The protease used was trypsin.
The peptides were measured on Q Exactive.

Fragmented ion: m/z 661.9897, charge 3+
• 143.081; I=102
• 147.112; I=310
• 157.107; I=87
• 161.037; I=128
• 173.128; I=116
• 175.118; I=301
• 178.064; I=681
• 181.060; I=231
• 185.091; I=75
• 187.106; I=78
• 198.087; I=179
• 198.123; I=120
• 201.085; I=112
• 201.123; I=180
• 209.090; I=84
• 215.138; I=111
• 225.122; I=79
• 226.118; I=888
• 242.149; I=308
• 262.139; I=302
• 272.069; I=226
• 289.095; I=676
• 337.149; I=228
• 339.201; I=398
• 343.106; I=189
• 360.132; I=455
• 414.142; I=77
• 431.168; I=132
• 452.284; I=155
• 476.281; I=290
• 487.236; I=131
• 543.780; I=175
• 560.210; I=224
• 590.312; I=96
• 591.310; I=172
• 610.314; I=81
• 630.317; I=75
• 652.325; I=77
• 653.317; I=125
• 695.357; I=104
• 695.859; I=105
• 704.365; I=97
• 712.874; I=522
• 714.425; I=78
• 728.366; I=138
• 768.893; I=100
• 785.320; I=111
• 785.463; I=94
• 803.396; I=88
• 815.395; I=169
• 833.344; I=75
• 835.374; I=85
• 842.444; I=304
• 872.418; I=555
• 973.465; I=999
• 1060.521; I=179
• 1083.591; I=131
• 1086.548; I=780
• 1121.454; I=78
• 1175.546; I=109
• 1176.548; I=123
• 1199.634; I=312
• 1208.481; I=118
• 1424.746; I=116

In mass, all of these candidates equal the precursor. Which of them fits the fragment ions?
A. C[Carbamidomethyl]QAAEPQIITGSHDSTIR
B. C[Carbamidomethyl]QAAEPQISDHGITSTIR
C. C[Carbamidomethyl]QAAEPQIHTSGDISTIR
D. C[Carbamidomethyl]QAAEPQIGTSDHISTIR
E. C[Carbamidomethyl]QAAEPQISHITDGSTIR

Pick A, C[Carbamidomethyl]QAAEPQIITGSHDSTIR. Matched b and y ions per candidate: 18 for A, 12 for B, 12 for C, 12 for D and 12 for E.

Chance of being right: 99%
Marked peaks: 143.081 int(AA); 157.107 y1-18; 175.118 y1; 198.123 int(PQ-28); 201.085 int(AE); 215.138 int(IT); 226.118 int(PQ); 242.149 int(QI); 272.069 b2-17; 289.095 b2; 339.201 int(PQI); 343.106 b3-17; 360.132 b3; 414.142 b4-17; 431.168 b4; 452.284 int(PQII); 476.281 y4; 487.236 y9^2; 543.780 y10^2; 560.210 b5; 591.310 y5; 704.365 y13-17^2; 712.874 y13^2; 728.366 y6; 785.320 b7; 815.395 y7; 872.418 y8; 973.465 y9; 1086.548 y10; 1199.634 y11; 1424.746 y13